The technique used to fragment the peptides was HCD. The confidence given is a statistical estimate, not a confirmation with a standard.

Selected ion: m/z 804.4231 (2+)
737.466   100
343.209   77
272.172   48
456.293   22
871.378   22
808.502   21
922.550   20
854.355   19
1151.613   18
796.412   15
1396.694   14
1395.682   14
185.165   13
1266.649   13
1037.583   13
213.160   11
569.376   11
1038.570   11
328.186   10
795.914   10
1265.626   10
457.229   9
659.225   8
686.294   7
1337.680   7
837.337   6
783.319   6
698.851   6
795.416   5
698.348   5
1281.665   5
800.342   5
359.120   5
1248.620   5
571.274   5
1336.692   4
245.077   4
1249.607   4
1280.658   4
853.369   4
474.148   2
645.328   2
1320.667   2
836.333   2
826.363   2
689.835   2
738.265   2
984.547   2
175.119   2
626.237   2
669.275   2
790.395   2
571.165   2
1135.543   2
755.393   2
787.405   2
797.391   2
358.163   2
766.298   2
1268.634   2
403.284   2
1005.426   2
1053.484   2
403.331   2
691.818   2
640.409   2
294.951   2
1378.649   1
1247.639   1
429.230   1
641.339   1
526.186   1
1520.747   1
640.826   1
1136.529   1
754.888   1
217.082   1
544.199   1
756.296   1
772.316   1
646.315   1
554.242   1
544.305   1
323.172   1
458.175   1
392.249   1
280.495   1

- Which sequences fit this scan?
  VLDENDNAPALLAPR, 0.99

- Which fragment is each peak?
  737.466 y7, 343.209 y3, 272.172 y2, 456.293 y4, 871.378 b8, 808.502 y8, 922.550 y9, 854.355 b8-NH3, 1151.613 y11, 796.412 p-NH3(2+) iso1, 1396.694 y13 iso1, 1395.682 y13, 185.165 a2, 1037.583 y10, 213.160 b2, 569.376 y5, 328.186 b3, 795.914 p-NH3(2+), 1265.626 b12, 457.229 b4, 686.294 b6, 783.319 b7-NH3, 698.851 y13(2+) iso1, 795.416 p-H2O(2+), 698.348 y13(2+), 1281.665 y12 iso1, 800.342 b7, 359.120 int DEN, 1248.620 b12-NH3, 571.274 b5, 245.077 int DE, 1280.658 y12, 853.369 b8-H2O, 474.148 int DEND, 689.835 y13-NH3(2+), 175.119 y1, 669.275 b6-NH3, 755.393 y14(2+) iso1, 358.163 int LDE, 640.409 y6, 1378.649 y13-NH3, 1247.639 b12-H2O, 640.826 y12(2+), 754.888 y14(2+), 217.082 int DE-CO, 554.242 b5-NH3

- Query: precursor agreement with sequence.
  Calculation gives m/z 804.4230, hence an error of +0.1 ppm.